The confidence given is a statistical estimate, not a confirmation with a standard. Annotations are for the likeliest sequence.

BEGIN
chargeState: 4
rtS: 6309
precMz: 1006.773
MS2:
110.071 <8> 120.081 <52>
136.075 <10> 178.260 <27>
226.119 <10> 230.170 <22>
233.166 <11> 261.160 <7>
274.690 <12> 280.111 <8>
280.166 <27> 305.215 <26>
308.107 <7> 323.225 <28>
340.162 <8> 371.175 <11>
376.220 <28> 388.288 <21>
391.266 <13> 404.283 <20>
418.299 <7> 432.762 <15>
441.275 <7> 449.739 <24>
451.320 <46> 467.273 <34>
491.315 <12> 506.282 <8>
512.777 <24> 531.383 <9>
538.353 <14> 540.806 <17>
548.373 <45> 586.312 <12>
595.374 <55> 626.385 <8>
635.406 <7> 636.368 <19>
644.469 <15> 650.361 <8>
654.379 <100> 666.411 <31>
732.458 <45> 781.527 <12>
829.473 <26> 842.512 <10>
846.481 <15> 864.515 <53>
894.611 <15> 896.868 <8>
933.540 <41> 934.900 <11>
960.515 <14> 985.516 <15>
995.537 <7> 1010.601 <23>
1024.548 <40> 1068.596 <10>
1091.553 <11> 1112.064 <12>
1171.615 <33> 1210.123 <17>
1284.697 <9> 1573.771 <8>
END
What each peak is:
451.320,y(1)
538.353,y(2)
595.374,y(3)
666.411,y(4)
829.473,y(5)
960.515,y(6)
1091.553,y(7)
1573.771,y(11)
1112.064,y(14)^2
1210.123,y(16)^2
404.283,b(1)
491.315,b(2)
654.379,b(3)
864.515,b(5)
1024.548,b(6)
1171.615,b(7)
1284.697,b(8)
636.368,b(3)-18
626.385,a(3)
233.166,FI-28 internal
261.160,FI internal
280.111,C[+57.0215]F-28 internal
308.107,C[+57.0215]F internal
371.175,PLC[+57.0215] internal
650.361,GC[+57.0215]K[+304.2071] internal
846.481,PVGC[+57.0215]K[+304.2071] internal
120.081,F immonium
136.075,Y immonium
305.215,cleaved tag
Putative peptide: [+304.2071]-VSYPLC[+57.0215]FIFSSPVGC[+57.0215]K[+304.2071]PEQQMMYAGSK[+304.2071]
Estimated confidence: confident, 99%
Other contenders: nothing close
Elemental formula: C163[13C]21H286N36[15N]6O49S4
Calculated mass: 4023.0588 Da
Bond coverage: 17 of 26
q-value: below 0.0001
Measured neutral mass: 4023.063 Da

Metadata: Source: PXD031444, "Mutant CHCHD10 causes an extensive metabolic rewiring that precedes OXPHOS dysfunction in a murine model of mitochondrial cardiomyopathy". Taxon: Mus musculus. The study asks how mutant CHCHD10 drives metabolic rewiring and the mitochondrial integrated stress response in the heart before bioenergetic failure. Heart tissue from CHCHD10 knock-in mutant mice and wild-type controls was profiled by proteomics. Recorded for this sample: material: heart. Proteins were subjected to digestion with trypsin. The measurements used Orbitrap Fusion Lumos as the mass spectrometer and HCD for fragmentation.